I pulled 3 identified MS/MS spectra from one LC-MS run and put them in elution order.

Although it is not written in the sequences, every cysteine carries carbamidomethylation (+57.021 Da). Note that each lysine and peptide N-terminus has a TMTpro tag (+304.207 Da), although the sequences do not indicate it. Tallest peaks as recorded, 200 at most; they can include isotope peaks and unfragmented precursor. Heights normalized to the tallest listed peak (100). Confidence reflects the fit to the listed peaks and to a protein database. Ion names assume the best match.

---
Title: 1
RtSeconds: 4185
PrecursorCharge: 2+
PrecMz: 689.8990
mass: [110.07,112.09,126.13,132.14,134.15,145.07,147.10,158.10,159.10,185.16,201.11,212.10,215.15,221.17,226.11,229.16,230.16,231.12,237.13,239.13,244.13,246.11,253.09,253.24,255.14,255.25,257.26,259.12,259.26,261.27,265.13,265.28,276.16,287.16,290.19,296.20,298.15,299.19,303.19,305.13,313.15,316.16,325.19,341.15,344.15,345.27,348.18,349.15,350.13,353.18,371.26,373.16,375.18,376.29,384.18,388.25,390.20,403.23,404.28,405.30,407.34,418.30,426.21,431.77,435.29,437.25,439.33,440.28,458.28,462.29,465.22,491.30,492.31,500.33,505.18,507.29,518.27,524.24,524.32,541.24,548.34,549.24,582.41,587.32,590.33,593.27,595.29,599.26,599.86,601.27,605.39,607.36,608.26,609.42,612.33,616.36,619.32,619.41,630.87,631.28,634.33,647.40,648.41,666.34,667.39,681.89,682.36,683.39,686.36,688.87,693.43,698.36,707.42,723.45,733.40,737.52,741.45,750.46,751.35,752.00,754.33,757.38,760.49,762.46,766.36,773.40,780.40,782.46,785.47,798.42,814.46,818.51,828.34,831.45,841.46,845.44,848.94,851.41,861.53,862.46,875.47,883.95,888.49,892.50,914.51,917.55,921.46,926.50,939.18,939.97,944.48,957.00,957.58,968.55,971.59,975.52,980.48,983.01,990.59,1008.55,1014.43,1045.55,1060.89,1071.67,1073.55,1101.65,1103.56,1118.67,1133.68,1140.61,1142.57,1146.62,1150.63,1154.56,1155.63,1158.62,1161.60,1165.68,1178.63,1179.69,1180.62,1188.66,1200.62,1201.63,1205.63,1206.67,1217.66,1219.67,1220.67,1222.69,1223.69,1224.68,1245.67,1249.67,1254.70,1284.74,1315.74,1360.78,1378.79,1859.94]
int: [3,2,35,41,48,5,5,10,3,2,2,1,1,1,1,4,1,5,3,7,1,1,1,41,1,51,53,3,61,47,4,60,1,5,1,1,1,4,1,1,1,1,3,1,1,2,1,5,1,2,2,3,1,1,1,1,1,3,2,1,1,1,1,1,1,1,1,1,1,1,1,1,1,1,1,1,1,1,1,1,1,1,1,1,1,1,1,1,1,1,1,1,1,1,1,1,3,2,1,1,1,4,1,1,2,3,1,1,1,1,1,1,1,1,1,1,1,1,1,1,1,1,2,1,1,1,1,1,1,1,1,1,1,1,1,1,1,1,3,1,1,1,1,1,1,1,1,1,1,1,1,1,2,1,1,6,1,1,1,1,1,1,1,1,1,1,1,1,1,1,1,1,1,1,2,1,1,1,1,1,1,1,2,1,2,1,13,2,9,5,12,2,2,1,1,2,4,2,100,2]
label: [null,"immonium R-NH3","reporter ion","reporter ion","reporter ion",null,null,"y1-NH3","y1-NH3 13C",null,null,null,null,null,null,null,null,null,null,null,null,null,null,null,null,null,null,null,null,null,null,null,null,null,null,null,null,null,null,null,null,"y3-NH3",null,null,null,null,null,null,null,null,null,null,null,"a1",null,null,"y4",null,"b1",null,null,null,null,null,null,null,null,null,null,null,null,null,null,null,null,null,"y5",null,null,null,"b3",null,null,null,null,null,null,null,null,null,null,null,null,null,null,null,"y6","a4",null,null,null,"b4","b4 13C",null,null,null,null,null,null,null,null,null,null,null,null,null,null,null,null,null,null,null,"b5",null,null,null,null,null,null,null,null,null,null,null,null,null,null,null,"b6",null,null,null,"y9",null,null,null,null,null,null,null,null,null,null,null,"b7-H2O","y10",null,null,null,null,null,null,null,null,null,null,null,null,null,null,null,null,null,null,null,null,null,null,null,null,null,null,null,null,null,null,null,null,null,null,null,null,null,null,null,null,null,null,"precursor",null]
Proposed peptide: VSGVITQGASR
Chance of being right: 90%

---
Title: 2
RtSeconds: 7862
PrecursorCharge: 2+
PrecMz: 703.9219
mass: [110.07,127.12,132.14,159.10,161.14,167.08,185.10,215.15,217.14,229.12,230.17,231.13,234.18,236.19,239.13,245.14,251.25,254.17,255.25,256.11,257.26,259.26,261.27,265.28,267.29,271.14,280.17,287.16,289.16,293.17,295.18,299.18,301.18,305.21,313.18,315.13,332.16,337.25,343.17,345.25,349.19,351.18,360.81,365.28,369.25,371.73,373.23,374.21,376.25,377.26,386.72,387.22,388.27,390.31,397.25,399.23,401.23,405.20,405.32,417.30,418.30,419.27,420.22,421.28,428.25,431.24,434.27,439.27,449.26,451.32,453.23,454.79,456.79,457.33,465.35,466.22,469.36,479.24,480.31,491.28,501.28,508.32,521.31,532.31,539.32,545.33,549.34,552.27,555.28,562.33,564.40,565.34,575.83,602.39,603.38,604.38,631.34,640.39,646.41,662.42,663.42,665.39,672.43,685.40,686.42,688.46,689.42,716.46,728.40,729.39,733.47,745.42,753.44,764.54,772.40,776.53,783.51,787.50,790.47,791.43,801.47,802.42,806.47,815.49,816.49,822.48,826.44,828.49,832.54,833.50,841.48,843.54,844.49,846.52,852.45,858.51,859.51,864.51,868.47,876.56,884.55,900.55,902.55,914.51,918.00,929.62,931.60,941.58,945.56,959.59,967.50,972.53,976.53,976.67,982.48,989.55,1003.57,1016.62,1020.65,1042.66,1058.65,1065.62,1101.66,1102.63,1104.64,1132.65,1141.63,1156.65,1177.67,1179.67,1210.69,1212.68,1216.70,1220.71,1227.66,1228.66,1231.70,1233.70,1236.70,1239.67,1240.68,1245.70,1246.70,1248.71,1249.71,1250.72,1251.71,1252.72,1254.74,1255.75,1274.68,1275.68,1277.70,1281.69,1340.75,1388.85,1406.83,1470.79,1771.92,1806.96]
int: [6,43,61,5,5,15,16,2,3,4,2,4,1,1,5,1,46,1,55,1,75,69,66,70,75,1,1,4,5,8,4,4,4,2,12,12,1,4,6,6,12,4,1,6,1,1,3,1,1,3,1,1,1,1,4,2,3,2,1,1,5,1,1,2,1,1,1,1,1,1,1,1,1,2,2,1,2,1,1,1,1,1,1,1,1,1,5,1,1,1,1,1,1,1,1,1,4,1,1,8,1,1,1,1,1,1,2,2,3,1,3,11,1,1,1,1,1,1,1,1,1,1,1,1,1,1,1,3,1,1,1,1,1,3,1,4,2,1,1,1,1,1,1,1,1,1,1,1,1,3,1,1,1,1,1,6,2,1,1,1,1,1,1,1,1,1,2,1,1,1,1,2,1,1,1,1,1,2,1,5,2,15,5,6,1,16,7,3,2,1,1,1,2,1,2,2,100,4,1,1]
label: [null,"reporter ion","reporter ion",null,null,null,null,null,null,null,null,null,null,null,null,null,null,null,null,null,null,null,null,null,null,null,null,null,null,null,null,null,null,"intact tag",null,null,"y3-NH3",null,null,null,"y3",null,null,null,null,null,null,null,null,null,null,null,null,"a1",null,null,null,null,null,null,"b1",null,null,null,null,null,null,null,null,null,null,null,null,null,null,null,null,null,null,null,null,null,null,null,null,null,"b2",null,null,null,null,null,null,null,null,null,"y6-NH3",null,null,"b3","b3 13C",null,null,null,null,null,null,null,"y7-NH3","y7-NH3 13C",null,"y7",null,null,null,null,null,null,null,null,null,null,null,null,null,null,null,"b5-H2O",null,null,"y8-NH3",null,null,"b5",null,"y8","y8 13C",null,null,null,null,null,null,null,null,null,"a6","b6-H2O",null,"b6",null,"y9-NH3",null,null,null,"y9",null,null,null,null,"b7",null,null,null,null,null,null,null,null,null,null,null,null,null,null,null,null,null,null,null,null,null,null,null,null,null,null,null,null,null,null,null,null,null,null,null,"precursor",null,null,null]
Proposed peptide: LMLPSLVSSR
Chance of being right: 90%

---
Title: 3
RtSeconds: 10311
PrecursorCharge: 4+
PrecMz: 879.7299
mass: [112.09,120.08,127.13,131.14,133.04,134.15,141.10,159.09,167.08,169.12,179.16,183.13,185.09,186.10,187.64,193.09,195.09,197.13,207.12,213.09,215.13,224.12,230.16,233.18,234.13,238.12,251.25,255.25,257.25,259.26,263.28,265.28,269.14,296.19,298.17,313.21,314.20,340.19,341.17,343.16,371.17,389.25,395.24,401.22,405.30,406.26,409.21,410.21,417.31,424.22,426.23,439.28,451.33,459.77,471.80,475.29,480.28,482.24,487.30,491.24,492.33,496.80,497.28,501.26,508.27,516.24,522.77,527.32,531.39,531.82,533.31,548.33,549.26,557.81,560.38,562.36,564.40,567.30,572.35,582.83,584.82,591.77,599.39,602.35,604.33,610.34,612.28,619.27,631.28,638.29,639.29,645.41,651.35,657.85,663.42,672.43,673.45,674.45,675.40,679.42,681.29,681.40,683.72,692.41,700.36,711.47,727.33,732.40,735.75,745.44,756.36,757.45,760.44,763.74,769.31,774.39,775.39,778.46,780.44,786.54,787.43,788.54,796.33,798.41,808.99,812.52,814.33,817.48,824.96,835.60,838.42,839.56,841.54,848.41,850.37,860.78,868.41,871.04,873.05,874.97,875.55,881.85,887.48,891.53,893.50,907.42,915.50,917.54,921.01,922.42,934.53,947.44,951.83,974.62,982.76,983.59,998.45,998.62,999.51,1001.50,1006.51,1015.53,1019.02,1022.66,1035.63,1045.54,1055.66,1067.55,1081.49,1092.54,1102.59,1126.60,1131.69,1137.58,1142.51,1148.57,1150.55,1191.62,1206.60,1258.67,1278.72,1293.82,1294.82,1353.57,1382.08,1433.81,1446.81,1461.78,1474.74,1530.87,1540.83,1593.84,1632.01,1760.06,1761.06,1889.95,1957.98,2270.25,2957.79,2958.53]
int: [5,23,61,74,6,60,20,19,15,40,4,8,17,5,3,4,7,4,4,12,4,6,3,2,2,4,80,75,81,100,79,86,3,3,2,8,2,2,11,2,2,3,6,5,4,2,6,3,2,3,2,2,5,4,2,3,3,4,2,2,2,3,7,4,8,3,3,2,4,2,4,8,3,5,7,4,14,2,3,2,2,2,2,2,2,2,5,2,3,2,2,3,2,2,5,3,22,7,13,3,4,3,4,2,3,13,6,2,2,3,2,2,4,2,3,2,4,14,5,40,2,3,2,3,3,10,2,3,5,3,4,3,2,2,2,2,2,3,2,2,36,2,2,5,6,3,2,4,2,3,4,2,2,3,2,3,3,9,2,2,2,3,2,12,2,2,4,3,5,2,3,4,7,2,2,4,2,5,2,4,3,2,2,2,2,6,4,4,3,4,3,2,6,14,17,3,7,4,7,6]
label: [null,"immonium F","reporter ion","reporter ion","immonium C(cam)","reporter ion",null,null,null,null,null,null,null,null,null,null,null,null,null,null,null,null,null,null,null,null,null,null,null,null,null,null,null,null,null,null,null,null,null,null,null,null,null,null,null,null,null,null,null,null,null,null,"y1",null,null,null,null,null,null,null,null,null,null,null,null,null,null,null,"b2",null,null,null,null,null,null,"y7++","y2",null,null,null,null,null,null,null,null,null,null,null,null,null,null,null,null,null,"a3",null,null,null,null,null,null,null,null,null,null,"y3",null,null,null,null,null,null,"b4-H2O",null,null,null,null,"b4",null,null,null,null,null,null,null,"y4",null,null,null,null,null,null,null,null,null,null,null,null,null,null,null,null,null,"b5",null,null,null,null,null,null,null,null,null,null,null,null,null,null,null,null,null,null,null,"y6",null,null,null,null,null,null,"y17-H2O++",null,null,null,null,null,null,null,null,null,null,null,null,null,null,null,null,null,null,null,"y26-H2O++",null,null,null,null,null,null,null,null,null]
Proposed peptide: LLCSITGGTSPAQWEDITGTTPLTFIK
Chance of being right: 90%

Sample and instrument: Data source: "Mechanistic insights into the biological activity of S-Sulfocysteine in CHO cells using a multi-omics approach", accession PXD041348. The sample derives from Cricetulus griseus. Sample conditions: run type: fraction series; strain: CHO-K1 GS; material: cells; extract: tryptic peptides, high pH reversed-phase fraction; fraction: fraction 4. The protein sample was treated with trypsin for digestion. MS instrument: timsTOF Pro.